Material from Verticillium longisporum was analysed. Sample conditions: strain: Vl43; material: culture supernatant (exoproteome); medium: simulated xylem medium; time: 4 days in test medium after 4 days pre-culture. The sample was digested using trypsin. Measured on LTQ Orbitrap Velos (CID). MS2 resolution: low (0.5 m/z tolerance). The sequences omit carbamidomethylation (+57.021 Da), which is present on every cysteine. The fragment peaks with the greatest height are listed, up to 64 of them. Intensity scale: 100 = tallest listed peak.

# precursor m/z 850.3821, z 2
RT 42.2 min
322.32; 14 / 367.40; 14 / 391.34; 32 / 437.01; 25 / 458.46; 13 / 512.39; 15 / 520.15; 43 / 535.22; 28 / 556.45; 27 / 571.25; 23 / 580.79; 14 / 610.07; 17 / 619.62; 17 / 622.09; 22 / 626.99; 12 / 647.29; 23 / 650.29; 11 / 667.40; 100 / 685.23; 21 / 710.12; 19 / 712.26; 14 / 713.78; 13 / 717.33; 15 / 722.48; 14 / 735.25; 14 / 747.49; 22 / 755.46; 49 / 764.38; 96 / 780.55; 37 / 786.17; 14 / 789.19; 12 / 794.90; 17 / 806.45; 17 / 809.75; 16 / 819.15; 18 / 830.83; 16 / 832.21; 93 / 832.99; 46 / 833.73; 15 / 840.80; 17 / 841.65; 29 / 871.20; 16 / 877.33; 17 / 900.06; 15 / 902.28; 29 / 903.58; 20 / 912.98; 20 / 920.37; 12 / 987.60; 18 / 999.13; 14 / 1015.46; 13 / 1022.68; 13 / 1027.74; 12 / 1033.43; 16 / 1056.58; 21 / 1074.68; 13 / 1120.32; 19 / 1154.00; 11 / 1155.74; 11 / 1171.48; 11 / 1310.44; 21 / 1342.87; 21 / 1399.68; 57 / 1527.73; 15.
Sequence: TAQGGNDFEIFESER
Assignment confidence: 99%
Bond coverage: 9 of 14
Measured neutral mass: 1698.750 Da
Interpreted peaks: 391.34 (y3) | 512.39 (b6-NH3) | 520.15 (y4) | 650.29 (y5-NH3) | 667.40 (y5) | 755.46 (y13-H2O++) | 764.38 (y13++) | 780.55 (y6) | 841.65 (parent-H2O++) | 920.37 (b9) | 1015.46 (b10-H2O) | 1033.43 (b10) | 1056.58 (y8) | 1171.48 (y9) | 1342.87 (y11) | 1399.68 (y12) | 1527.73 (y13)